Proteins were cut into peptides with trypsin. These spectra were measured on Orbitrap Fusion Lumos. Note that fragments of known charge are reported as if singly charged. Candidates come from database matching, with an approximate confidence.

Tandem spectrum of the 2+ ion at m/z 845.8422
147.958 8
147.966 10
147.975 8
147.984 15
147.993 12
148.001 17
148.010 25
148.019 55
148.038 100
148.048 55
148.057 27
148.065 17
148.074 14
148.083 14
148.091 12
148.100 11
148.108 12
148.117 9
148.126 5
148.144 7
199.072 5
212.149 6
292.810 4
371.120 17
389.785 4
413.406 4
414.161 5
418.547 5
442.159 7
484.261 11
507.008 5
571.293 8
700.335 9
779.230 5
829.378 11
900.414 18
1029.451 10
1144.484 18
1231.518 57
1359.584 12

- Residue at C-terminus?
  K, that is, lysine.

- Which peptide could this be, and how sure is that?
  ESDGASDEAEESGSQGK(+8)
Probability correct: 0.99

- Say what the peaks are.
  199.072 b2-H2O
212.149 y2
371.120 b4-H2O
442.159 b5-H2O
484.261 y5
571.293 y6
700.335 y7
829.378 y8
900.414 y9
1029.451 y10
1144.484 y11
1231.518 y12
1359.584 y14

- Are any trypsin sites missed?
  Zero.

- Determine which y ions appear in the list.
  y2, y5, y6, y7, y8, y9, y10, y11, y12 and y14.

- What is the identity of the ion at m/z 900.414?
  m/z 900.414 is due to y9, that is, the last 9 residues (AEESGSQGK), charge 1+.